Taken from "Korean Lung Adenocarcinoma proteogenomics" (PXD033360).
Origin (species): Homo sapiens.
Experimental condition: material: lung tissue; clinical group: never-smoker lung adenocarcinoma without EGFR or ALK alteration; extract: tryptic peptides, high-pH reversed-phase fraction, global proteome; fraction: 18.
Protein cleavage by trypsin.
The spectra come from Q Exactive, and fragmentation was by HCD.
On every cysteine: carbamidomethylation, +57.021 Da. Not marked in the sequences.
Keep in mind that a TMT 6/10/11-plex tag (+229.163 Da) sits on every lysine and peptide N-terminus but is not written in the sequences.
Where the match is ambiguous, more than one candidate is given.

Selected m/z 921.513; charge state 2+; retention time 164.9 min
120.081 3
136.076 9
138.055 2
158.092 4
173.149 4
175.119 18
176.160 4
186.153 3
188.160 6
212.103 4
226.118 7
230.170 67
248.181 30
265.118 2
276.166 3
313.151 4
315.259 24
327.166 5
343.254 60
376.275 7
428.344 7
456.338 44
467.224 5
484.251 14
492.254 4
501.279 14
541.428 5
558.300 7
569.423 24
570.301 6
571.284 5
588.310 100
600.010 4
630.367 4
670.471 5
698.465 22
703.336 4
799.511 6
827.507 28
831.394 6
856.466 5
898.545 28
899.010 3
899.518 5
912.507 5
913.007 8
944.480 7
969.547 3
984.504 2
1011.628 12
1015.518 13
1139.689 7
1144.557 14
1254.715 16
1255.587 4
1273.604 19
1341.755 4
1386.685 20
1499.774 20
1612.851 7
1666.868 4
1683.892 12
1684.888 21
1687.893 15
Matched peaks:
175.12 → y1
276.17 → y2
501.28 → y4
588.31 → y5
703.34 → y6
831.39 → y7
944.48 → y8
1015.52 → y9
1144.56 → y10
1273.60 → y11
1386.69 → y12
1499.77 → y13
343.25 → b1
456.34 → b2
569.42 → b3
698.47 → b4
827.51 → b5
898.55 → b6
1011.63 → b7
1139.69 → b8
1254.72 → b9
1341.76 → b10
158.09 → y1-NH3
484.25 → y4-NH3
570.30 → y5-H2O
571.28 → y5-NH3
1255.59 → y11-H2O
315.26 → a1
428.34 → a2
541.43 → a3
670.47 → a4
799.51 → a5
912.51 → parent-H2O^2+
913.01 → parent-NH3^2+
226.12 → internal-PQ
313.15 → internal-SPQ
327.17 → internal-PQT
230.17 → whole tag
Top candidate: LLLEEALQDSPQTR
Confidence: very high, 99%
Monoisotopic mass: 1841.0097 Da; Explained intensity: 79%; Backbone bonds with an ion: 12 of 13; Taxon: Homo sapiens; Order taken from the database: P11-Q12